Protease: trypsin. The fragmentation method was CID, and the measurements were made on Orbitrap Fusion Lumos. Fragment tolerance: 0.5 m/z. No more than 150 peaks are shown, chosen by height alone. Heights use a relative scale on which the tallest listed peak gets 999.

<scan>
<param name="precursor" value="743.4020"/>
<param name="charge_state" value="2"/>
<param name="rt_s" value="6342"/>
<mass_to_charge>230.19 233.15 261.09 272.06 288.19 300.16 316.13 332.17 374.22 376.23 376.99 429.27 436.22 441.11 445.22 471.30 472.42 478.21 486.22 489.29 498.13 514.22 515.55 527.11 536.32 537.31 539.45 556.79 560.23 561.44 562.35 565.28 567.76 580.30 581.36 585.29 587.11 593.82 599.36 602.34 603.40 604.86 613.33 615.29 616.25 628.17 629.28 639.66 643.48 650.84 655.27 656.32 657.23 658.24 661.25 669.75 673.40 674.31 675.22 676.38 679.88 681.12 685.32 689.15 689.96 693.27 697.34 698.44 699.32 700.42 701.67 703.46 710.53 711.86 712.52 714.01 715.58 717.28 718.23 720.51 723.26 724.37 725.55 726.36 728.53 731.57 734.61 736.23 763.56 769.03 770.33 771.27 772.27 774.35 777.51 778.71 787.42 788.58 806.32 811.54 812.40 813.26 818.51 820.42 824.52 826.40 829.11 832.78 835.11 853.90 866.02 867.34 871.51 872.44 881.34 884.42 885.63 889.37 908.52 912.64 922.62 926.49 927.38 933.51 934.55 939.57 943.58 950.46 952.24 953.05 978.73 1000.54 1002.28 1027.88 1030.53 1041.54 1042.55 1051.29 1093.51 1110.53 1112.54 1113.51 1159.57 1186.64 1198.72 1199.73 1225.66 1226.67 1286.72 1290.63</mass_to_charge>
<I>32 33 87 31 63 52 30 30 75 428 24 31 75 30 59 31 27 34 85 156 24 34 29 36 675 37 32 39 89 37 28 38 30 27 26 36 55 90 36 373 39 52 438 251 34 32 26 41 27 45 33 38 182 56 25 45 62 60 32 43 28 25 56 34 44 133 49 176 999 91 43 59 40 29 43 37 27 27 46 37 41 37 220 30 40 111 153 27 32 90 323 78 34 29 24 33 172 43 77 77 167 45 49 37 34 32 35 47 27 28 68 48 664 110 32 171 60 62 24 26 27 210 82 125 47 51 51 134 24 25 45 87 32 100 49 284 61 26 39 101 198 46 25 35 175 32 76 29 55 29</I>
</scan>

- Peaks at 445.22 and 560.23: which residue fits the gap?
  The two peaks differ by 115.01; this matches aspartate (D), residue mass 115.03.

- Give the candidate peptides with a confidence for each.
  FLLADNLYC[Carbamidomethyl]K[TMT6plex] (high)

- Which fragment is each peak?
  - 699.32: y3
- 536.32: y2
- 613.33: y8 2+
- 376.23: y1
- 770.33: b7-NH3
- 1041.54: y6
- 926.49: y5
- 1112.54: y7
- 657.23: b6-NH3
- 787.42: b7
- 812.40: y4
- 734.61: prec-H2O 2+
- 950.46: b8
- 933.51: b8-NH3
- 1110.53: b9
- 700.42: y3 M+1
- 560.23: b5
- 261.09: b2
- 927.38: y5 M+1
- 771.27: b7-NH3 M+1
- 1225.66: y8
- 374.22: b3
- 1042.55: y6 M+1
- 445.22: b4
- 658.24: b6-NH3 M+1
- 934.55: b8-NH3 M+1
- 1113.51: y7 M+1
- 813.26: y4 M+1
- 788.58: b7 M+1
- 1093.51: b9-NH3
- 656.32: b6-H2O
- 537.31: y2 M+1
- 233.15: a2
- 1226.67: y8 M+1

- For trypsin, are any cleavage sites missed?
  No.